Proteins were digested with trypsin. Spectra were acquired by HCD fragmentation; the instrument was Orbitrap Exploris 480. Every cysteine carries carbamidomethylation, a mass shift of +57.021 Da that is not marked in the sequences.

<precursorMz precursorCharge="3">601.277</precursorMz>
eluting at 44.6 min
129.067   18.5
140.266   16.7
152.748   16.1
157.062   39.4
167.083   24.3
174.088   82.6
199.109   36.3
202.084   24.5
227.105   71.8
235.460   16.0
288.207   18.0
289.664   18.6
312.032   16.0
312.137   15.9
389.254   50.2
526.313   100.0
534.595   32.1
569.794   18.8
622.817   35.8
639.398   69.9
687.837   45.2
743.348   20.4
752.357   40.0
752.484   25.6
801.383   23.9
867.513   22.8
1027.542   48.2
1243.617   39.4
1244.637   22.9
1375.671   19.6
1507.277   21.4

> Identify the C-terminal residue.
It is arginine (R).

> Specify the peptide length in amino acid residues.
15 residues in total.

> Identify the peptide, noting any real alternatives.
NSPEMSECDILHTLR
Probability correct: 99%

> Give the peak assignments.
174.088 is a(2), 199.109 is int PE-CO, 202.084 is b(2), 227.105 is int PE, 288.207 is y(2), 389.254 is y(3), 526.313 is y(4), 569.794 is y(9)-H2O^2+, 639.398 is y(5), 687.837 is y(11)^2+, 743.348 is y(12)-H2O^2+, 752.357 is y(12)^2+, 752.484 is y(6), 867.513 is y(7), 1027.542 is y(8), 1243.617 is y(10)